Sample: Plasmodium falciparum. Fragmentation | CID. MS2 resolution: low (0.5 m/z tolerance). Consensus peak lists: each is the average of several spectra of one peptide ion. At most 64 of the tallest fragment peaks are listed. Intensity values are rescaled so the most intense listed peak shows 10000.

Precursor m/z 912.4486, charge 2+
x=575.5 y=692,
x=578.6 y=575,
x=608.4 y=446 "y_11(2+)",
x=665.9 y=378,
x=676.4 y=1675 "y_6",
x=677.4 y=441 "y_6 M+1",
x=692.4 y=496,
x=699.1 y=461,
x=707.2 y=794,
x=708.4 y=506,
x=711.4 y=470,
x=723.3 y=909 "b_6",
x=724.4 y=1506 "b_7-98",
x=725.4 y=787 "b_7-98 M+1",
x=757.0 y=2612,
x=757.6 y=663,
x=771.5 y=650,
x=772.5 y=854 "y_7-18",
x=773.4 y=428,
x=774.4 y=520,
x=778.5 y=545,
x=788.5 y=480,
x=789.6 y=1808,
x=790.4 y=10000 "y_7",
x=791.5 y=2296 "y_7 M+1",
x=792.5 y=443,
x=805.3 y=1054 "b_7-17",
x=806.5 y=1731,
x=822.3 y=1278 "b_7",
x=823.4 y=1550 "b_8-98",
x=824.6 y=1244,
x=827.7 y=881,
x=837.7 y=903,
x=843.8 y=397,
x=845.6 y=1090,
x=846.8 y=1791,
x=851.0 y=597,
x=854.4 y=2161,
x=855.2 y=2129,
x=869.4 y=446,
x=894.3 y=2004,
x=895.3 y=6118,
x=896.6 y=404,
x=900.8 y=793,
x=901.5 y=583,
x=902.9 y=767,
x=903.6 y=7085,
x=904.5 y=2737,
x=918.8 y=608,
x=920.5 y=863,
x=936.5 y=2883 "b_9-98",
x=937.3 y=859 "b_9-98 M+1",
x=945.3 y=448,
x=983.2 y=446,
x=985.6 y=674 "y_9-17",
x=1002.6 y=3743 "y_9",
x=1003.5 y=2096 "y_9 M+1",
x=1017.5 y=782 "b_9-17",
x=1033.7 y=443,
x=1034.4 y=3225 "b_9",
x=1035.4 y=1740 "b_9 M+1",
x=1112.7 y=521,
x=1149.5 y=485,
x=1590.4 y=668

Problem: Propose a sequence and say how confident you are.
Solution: VNVES[+79.9663]NVVINTNNLSK
Confidence: 0.99
Runners-up: none in contention

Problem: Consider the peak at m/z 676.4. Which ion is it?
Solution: m/z 676.4 is assigned as y_6, that is, the last 6 residues (TNNLSK), charge 1+.

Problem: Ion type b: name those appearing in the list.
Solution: b6, b7 and b9.

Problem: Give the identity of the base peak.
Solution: m/z 790.4, ion y_7, the last 7 residues (NTNNLSK), charge 1+.